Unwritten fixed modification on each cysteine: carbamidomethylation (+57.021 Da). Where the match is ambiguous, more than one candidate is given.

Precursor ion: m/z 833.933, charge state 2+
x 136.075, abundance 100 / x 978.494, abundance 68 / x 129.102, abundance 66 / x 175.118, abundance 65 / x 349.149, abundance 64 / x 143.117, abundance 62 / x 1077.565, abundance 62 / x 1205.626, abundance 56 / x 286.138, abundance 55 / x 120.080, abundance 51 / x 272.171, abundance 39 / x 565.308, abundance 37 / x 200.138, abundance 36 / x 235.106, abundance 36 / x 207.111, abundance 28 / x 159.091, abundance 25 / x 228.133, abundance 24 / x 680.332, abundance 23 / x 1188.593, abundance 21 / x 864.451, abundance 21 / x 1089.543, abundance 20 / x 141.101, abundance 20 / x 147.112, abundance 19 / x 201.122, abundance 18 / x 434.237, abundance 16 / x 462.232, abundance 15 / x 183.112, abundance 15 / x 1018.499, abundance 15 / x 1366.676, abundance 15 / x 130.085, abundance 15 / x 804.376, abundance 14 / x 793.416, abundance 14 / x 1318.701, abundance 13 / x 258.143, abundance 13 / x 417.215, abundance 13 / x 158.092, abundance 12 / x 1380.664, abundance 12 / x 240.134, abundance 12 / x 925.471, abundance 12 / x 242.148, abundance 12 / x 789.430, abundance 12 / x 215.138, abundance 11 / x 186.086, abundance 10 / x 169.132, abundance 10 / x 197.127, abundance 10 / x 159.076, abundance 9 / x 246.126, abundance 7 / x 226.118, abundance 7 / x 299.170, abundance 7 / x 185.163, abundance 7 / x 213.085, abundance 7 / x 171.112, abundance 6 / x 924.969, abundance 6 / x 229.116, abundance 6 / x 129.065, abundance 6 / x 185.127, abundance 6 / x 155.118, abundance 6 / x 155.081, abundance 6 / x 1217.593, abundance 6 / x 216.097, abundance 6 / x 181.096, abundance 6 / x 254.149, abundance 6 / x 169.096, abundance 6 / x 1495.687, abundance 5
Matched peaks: 136.075 -> Y immonium | 158.092 -> y1-NH3 | 175.118 -> y1 | 185.127 -> internal AI | 186.086 -> internal AN | 200.138 -> internal NI-CO | 201.122 -> internal ID-CO | 207.111 -> a2 | 228.133 -> internal NI | 229.116 -> internal ID | 235.106 -> b2 | 242.148 -> internal IQ | 299.170 -> internal ANI | 349.149 -> b3 | 434.237 -> a4 | 462.232 -> b4 | 565.308 -> y4 | 680.332 -> y5 | 793.416 -> y6 | 864.451 -> y7 | 978.494 -> y8 | 1077.565 -> y9 | 1188.593 -> y10-NH3 | 1205.626 -> y10 | 1318.701 -> y11
Peptide: YANIQVNAIDYNIR, 99%
Monoisotopic mass: 1665.8475 Da
Explained intensity: 55%
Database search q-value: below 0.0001
Protein: Uncharacterized protein (PTTT1_LOCUS36538, A0A8J9TSR0)
Species: Phaeodactylum tricornutum

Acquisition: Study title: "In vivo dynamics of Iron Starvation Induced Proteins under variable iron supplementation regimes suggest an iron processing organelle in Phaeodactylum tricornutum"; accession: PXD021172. Species sampled: Phaeodactylum tricornutum. Enzyme: trypsin. The spectra were recorded on Q Exactive Plus.